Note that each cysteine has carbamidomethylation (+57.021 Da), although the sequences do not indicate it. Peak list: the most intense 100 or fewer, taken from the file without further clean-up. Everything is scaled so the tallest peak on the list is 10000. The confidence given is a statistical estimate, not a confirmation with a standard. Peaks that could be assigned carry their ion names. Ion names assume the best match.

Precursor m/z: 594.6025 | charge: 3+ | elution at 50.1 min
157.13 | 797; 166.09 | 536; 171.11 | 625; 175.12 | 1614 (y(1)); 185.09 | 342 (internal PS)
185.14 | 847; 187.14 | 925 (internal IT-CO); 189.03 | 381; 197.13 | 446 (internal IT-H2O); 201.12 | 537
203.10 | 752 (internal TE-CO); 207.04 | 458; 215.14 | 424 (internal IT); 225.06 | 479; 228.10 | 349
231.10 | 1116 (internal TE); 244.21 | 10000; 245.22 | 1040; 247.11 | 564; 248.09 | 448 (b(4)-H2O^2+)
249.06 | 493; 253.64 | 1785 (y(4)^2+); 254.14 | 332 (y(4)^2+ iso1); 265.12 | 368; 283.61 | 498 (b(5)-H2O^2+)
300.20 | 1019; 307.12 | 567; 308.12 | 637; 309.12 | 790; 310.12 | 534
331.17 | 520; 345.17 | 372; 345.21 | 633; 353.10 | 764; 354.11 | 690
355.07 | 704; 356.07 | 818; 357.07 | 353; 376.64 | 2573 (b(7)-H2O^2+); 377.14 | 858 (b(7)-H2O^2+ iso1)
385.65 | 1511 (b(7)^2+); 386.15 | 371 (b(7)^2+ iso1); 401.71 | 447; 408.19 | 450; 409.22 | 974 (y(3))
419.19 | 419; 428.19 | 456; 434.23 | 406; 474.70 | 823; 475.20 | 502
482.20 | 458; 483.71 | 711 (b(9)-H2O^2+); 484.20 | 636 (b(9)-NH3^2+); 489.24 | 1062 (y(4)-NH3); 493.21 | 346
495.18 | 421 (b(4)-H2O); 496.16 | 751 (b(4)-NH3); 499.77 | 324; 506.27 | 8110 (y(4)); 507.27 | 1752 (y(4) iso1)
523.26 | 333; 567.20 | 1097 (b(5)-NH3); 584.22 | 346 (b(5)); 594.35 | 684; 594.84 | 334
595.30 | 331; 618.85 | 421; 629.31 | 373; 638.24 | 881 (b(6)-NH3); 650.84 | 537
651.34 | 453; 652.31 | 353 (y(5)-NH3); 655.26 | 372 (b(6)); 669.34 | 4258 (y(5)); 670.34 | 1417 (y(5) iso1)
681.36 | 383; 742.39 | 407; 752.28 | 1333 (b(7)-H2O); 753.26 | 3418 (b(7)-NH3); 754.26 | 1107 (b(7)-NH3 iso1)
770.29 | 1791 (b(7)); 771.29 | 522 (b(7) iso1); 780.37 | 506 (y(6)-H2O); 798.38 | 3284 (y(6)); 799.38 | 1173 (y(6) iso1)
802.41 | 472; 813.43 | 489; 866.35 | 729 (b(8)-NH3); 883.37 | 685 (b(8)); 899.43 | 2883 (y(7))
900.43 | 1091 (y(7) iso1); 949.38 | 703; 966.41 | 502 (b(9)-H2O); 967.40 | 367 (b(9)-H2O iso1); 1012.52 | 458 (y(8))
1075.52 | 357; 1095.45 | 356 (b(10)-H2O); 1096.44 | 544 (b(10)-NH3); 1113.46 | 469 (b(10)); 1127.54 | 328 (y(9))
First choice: QCSHAADITEYPSFR
Estimated probability: 99%
Formula: C76H112N22O26S
Calculated monoisotopic mass: 1780.7839 Da
Mass error: +1.0 ppm
Share of listed intensity explained: 61%
Cleavages seen: 9 of 14
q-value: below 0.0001
Protein: Uncharacterized protein (EHI_012340, C4LTM7)
Taxon: Entamoeba histolytica
Stretches of unproven order: Q1-A5, S13-F14

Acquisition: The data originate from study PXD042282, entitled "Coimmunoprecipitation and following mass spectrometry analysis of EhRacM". Sample species: Entamoeba histolytica HM-1:IMSS. Sample conditions: strain: HM-1:IMSS; material: trophozoites; genotype: empty vector (pEhEx-HA mock); treatment: DSP crosslinking; medium: BIS medium; extract: anti-HA co-immunoprecipitation eluate. The protein sample was treated with trypsin for digestion. Measurements were performed with Orbitrap Fusion Lumos as the instrument.